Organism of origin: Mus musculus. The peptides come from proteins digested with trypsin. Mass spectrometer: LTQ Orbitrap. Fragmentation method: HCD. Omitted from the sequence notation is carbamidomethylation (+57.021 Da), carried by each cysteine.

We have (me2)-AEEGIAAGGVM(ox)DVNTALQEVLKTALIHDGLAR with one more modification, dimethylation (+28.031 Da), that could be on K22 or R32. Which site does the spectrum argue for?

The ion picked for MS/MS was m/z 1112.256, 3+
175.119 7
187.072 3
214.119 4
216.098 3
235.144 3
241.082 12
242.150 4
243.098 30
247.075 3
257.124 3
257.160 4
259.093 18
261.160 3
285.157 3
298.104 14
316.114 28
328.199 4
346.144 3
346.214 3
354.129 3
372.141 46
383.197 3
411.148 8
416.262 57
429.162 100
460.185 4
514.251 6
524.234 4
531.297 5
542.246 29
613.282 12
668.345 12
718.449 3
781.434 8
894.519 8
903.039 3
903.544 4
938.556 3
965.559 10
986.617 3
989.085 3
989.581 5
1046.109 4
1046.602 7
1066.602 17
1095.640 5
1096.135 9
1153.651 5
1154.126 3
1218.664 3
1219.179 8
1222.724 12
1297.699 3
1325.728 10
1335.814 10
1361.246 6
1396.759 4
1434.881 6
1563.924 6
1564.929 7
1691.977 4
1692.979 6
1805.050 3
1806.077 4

Result: site K22, (me2)-AEEGIAAGGVM(ox)DVNTALQEVLK(me2)TALIHDGLAR. K22 fits y4 at 416.262, y6 at 668.345 and y10 at 1066.602; the alternative, R32, fails to.

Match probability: 90%
Identified fragments:
ion	m/z
y1	175.119
y4	416.262
y6	668.345
y7	781.434
y8	894.519
y9	965.559
y10	1066.602
y11	1222.724
y12	1335.814
y13	1434.881
y14	1563.924
y15	1691.977
y16	1805.050
y16^2	903.039
y17^2	938.556
y18^2	989.085
y19^2	1046.109
y20^2	1095.640
internal GGV	214.119
internal GIA	242.150
internal AAGG	257.124
internal AGGV	285.157
internal EEG-18	298.104
internal EEG	316.114
y16^2 isotope	903.544
y18^2 isotope	989.581
y19^2 isotope	1046.602
y20^2 isotope	1096.135
y14 isotope	1564.929
y15 isotope	1692.979